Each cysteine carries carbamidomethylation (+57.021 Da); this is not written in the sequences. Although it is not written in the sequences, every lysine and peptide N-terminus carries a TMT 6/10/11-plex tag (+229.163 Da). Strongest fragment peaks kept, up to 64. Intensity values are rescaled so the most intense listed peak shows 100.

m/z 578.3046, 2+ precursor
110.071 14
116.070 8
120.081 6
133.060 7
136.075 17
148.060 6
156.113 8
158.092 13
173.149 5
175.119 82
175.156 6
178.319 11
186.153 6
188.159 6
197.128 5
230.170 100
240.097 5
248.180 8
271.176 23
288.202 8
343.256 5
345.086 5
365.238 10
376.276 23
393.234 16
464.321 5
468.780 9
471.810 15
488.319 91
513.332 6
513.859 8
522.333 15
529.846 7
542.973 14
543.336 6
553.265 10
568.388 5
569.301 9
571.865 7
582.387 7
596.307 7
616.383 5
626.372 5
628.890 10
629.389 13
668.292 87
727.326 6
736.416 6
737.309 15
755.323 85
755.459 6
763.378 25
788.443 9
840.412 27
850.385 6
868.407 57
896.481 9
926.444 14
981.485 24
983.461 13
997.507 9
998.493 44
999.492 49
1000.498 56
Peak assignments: 175.119 [y1] | 288.202 [y2] | 488.319 [y4] | 763.378 [y6] | 393.234 [b1] | 553.265 [b2] | 668.292 [b3] | 755.323 [b4] | 868.407 [b5] | 981.485 [b6] | 158.092 [y1-NH3] | 271.176 [y2-NH3] | 737.309 [b4-H2O] | 365.238 [a1] | 727.326 [a4] | 840.412 [a5] | 569.301 [parent-H2O++] | 136.075 [immonium Y] | 230.170 [whole tag]
Sequence: YCDSILR
Reliability: 0.99
Other possibilities: none found
Molecular formula: C47[13C]4H83N12[15N]O15S | Mass error: -0.9 ppm | Explained intensity: 58% | Protein's organism: Homo sapiens | Observed mass: 1154.595 Da | Stretches of unproven order: none

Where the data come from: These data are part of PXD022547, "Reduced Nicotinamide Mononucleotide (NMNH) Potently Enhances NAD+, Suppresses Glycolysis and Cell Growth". The specimen is from Homo sapiens. Sample conditions: material: cultured cells. Proteins were subjected to digestion with trypsin. Instrument: Orbitrap Fusion Lumos (fragmentation by HCD).